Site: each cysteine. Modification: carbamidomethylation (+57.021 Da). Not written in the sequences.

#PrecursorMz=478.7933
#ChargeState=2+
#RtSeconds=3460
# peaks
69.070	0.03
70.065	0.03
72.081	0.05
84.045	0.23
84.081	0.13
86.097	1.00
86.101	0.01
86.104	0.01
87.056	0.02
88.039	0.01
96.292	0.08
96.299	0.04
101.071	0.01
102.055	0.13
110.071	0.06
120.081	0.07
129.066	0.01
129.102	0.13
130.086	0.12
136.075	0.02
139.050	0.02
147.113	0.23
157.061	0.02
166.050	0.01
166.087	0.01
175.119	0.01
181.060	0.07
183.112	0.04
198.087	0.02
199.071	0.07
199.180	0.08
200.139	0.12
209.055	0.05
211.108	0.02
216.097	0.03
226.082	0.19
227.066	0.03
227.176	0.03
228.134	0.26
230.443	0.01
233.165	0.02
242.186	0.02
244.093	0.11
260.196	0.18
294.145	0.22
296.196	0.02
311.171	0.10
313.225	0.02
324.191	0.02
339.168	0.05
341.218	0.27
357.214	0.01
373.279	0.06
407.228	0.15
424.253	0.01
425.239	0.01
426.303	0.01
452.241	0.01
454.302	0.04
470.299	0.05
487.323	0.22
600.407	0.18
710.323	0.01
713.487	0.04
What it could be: {"NELVQILK": "very high, 98%"}
Molecular formula: C43H77N11O13; Precursor mass error: +1.9 ppm; Explained intensity: 70%; Bond coverage: 5 of 7; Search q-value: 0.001; Protein match: Fructose-like permease IIC component 2 (frwC, P32672); Species: Escherichia coli; Measured neutral mass: 955.572 Da
Ions assigned: 72.081 = Imm-V; 84.045 = Imm-E-H2O; 84.081 = Imm-K-NH3; 86.097 = Imm-L/I; 87.056 = a1; 101.071 = Imm-Q; 102.055 = Imm-E; 129.102 = y1-H2O; 130.086 = y1-NH3; 147.113 = y1; 199.180 = internal IL-CO; 200.139 = internal VQ-CO; 216.097 = a2; 226.082 = b2-H2O; 227.066 = b2-NH3; 227.176 = internal IL; 228.134 = internal VQ; 242.186 = y2-H2O; 244.093 = b2; 260.196 = y2; 339.168 = b3-H2O; 341.218 = internal LVQ; 373.279 = y3; 454.302 = internal LVQI; 600.407 = y5; 713.487 = y6

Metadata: Sample source (organism): Escherichia coli. The proteins underwent trypsin digestion. MS instrument: Q Exactive | fragmentation: HCD.